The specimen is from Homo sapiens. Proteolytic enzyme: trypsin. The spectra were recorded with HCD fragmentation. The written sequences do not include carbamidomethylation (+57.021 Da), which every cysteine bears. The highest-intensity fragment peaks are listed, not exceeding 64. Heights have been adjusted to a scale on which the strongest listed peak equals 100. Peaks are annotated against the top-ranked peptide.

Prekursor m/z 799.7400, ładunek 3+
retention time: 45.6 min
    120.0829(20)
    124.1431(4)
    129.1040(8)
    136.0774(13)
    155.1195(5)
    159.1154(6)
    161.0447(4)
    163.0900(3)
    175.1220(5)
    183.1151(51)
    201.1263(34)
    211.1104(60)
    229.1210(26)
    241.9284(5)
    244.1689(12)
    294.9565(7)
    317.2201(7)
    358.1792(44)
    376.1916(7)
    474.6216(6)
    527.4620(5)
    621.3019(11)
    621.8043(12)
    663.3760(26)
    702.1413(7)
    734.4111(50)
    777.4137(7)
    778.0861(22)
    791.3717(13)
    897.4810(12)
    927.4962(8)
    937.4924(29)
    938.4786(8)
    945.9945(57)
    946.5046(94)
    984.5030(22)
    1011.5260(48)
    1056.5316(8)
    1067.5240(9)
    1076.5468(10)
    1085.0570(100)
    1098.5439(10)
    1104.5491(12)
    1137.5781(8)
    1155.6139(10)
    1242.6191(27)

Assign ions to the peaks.
1085.06 [y21^2]; 946.50 [y19^2 iso1]; 211.11 [b2-H2O]; 945.99 [y19^2]; 734.41 [y8]; 1011.53 [y10]; 358.18 [b3-H2O]; 201.13 [a2]; 937.49 [y19-NH3^2]; 1242.62 [y13]; 229.12 [b2]; 663.38 [y7]; 120.08 [F immonium]; 136.08 [Y immonium]; 621.80 [y13^2]; 897.48 [y9]; 1155.61 [b10]; 1098.54 [y11]; 1076.55 [y21-NH3^2]; 1056.53 [b9]; 129.10 [y1-H2O]; 376.19 [b3]; 317.22 [y3]; 159.12 [y3^2]

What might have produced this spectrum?
(ac)-SVFMPRPQAVGSSNYASTSAGLK
Certainty: firm, 99%

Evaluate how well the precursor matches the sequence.
We calculate m/z 799.7338, so the error is +7.8 ppm.

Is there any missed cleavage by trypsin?
Zero missed sites.